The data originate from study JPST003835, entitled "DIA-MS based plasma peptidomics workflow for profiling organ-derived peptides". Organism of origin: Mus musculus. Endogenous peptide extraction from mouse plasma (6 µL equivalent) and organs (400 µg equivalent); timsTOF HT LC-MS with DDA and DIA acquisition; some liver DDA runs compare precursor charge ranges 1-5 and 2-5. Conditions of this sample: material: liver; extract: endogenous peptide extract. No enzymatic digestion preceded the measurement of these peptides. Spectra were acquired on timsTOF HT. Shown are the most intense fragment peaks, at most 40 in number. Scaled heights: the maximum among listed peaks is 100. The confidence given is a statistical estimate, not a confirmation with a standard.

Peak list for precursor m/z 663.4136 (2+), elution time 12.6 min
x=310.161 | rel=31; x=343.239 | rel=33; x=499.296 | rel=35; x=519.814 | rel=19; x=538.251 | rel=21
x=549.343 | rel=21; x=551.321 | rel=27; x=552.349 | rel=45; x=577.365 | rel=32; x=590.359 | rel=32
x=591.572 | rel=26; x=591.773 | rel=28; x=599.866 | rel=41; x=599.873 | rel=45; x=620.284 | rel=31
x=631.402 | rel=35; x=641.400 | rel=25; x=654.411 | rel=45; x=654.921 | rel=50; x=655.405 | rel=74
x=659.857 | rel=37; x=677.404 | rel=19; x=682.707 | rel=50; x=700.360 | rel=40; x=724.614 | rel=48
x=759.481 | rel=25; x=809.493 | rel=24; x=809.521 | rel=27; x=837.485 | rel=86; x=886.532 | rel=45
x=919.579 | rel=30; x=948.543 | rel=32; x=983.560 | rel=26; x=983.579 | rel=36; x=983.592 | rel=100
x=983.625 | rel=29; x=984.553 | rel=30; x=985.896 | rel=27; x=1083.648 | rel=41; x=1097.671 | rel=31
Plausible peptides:
#1 KTLPQKIQELK 0.85
Chemical formula: C60H108N16O17 | Share of listed intensity explained: 25% | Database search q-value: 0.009 | Precursor neutral mass: 1324.813 Da
Assignments:
886.532 → y7
983.592 → y8
343.239 → b3
809.521 → b7
590.359 → b10++
499.296 → y4-H2O
551.321 → b5-NH3
919.579 → b8-H2O
654.411 → prec-H2O++